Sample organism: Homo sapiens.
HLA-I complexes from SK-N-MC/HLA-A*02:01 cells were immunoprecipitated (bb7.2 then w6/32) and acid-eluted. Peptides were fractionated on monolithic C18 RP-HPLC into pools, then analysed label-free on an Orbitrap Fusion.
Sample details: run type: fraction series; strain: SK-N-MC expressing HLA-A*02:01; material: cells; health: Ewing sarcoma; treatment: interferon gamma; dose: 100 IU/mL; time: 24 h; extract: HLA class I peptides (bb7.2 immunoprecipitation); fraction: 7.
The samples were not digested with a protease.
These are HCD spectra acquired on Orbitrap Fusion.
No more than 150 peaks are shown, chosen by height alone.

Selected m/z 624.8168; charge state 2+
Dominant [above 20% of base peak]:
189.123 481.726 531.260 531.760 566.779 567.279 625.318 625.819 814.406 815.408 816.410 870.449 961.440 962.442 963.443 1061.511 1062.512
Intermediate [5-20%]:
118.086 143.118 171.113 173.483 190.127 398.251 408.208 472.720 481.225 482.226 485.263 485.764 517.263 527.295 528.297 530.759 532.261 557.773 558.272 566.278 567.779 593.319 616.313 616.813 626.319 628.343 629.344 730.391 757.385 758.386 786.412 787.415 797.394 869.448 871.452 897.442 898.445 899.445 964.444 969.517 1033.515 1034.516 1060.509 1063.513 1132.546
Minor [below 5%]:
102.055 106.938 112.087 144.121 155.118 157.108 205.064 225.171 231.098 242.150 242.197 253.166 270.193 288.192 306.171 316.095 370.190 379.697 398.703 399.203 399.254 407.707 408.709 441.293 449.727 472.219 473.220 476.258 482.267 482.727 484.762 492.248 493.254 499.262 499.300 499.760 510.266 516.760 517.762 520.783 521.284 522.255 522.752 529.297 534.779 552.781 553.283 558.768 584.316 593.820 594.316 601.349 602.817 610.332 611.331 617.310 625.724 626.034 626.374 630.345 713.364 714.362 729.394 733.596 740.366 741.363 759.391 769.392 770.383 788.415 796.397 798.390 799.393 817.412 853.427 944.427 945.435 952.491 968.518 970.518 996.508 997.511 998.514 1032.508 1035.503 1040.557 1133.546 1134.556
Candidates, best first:
#1 RLQETEGM[Oxidation]VAV: confident
Modifications: oxidation on M8 | Monoisotopic mass: 1247.6180 Da | Mass error: +0.8 ppm | Matched intensity: 19% | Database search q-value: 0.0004 | Measured neutral mass: 1247.619 Da | Order taken from the database: R1-L2
Peaks accounted for: {"102.055": "imm E", "112.087": "imm R-NH3", "118.086": "y(1)", "171.113": "y(2)-H2O", "189.123": "y(2)", "190.127": "y(2) 13C", "242.197": "a(2)", "253.166": "b(2)-NH3", "270.193": "b(2)", "288.192": "y(3)", "370.190": "b(6)-H2O 2+", "398.251": "b(3)", "398.703": "b(7)-H2O 2+", "399.203": "b(7)-H2O 2+ 13C", "399.254": "b(3) 13C", "407.707": "b(7) 2+", "472.219": "b(8)-H2O 2+", "481.225": "b(8) 2+", "492.248": "y(5)", "499.300": "a(4)", "510.266": "b(4)-NH3", "527.295": "b(4)", "528.297": "b(4) 13C", "529.297": "b(4) 13C2", "530.759": "b(9) 2+", "566.278": "b(10) 2+", "610.332": "b(5)-H2O", "611.331": "b(5)-H2O 13C", "628.343": "b(5)", "729.394": "a(6)", "757.385": "b(6)", "786.412": "a(7)", "796.397": "b(7)-H2O", "814.406": "b(7)", "897.442": "b(8)-CH4SO", "961.440": "b(8)", "996.508": "b(9)-CH4SO", "1060.509": "b(9)"}